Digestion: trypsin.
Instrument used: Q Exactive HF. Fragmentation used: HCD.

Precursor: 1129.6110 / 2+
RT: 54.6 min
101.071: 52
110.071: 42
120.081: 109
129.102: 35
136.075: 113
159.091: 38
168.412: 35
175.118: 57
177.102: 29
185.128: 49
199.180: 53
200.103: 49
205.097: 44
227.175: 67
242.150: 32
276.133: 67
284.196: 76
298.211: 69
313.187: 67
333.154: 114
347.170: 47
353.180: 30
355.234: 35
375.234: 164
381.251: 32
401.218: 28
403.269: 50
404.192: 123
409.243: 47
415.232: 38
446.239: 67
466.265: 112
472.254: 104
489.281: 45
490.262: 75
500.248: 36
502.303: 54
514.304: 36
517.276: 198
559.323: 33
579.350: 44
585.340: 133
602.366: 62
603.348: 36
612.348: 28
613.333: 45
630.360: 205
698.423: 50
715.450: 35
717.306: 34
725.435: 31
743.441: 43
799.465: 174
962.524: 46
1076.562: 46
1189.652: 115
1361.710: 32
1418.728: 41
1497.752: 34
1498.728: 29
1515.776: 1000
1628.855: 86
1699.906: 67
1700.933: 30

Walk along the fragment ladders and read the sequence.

Precursor (2+) at m/z 1129.6110: neutral mass 2257.207 Da.

For the y series, read from the C-terminus and start from water plus a proton (19.018):
y1 175.118: +156.100 = R
y3 375.234: +200.116 = a gap that could be L/I + S, or T + V
y4 490.262: +115.028 = D
y5 603.348: +113.086 = L/I
y7 799.465: +196.117 = a gap that could be P + V
y8 962.524: +163.059 = Y
y9 1076.562: +114.038 = N
y10 1189.652: +113.090 = L/I
y12 1361.710: +172.058 = a gap that could be D + G
y13 1418.728: +57.018 = G
y14 1515.776: +97.048 = P
y15 1628.855: +113.079 = L/I
y16 1699.906: +71.051 = A
Taking the last y ion from MH+ leaves 558.31 = an unread stretch

The b series goes from the N-terminus, and its starting value is a proton (1.007):
b2 227.175: +226.168 = perhaps L/I + L/I
b3 284.196: +57.021 = G
b5 559.323: +275.127 = a gap that could be F + Q, or K + M(+15.99)
b6 630.360: +71.037 = A
b7 743.441: +113.081 = L/I

The steps fix (226.168 Da)G(275.127 Da)ALPG(172.058 Da)LNY(196.117 Da)LD(200.116 Da)R, where a mass stands for residues that they leave open. Mass does not tell L from I, so L stands for either.

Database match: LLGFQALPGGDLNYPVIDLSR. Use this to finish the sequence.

Gap 226.168 -> LL (226.168)
Gap 275.127 -> FQ (275.127)
Gap 172.058 -> GD (172.048)
Gap 196.117 -> PV (196.121)
Gap 200.116 -> LS (200.116)
Whole peptide: calculated 2257.211 Da, measured 2257.207.

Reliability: 0.99
Marked peaks: {"101.071": "immonium Q", "120.081": "immonium F", "136.075": "immonium Y", "175.118": "y_1", "177.102": "int GF-CO", "185.128": "int AL", "199.180": "a_2", "200.103": "int QA", "205.097": "int GF", "227.175": "b_2", "276.133": "int FQ", "284.196": "b_3", "313.187": "int QAL", "333.154": "int GFQ", "347.170": "int FQA", "375.234": "y_3", "404.192": "int GFQA", "446.239": "int LGFQ", "472.254": "y_4-H2O", "490.262": "y_4", "559.323": "b_5", "585.340": "y_5-H2O", "602.366": "a_6", "603.348": "y_5", "612.348": "b_6-H2O", "613.333": "b_6-NH3", "630.360": "b_6", "715.450": "a_7", "725.435": "b_7-H2O", "743.441": "b_7", "799.465": "y_7", "962.524": "y_8", "1076.562": "y_9", "1189.652": "y_10", "1361.710": "y_12", "1418.728": "y_13", "1497.752": "y_14-H2O", "1515.776": "y_14", "1628.855": "y_15", "1699.906": "y_16"}